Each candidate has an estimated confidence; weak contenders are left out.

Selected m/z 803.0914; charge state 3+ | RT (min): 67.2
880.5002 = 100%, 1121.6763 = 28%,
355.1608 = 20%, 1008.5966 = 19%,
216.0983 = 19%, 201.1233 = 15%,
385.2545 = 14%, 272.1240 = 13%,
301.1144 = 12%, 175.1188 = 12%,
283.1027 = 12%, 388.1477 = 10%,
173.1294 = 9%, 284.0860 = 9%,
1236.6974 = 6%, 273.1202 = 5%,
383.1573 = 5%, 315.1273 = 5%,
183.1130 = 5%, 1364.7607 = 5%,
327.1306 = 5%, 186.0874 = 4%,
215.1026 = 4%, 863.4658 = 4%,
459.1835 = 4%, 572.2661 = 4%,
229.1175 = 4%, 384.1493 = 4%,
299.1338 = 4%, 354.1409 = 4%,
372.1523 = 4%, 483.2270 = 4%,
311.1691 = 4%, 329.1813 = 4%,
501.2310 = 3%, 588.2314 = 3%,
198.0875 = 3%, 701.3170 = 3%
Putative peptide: LSQGDVVESGAGADIKPGNNLPLR, good
Modified residues: none
Chemical formula: C102H171N31O36
Calculated mass: 2406.2503 Da
Matched intensity: 79%
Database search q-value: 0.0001
Source protein: Large ribosomal subunit protein uL2 (rplB, A0A147F533)
Residues: 111-134
Order taken from the database: L1-S2, G4-D5, V6-A11, G12-A13, P17-L21, P22-L23
Peak annotations: 173.1294 (a2), 175.1188 (y1), 183.1130 (b2-H2O), 186.0874 (internal QG), 198.0875 (internal SQ-H2O), 201.1233 (b2), 215.1026 (internal DV), 216.0983 (internal SQ), 229.1175 (internal VE), 272.1240 (internal GDV), 273.1202 (internal SQG), 301.1144 (internal QGD), 311.1691 (b3-H2O), 315.1273 (internal AGAD), 329.1813 (b3), 385.2545 (y3), 388.1477 (internal SQGD), 501.2310 (b5), 863.4658 (y8-NH3), 880.5002 (y8), 1008.5966 (y9), 1121.6763 (y10), 1236.6974 (y11), 1364.7607 (y13)

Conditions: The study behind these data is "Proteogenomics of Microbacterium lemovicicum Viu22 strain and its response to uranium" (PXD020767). Source organism: Microbacterium sp. LEw-1055. Experimental condition: strain: Viu22. Protein cleavage by trypsin. Instrument of acquisition: Q Exactive HF.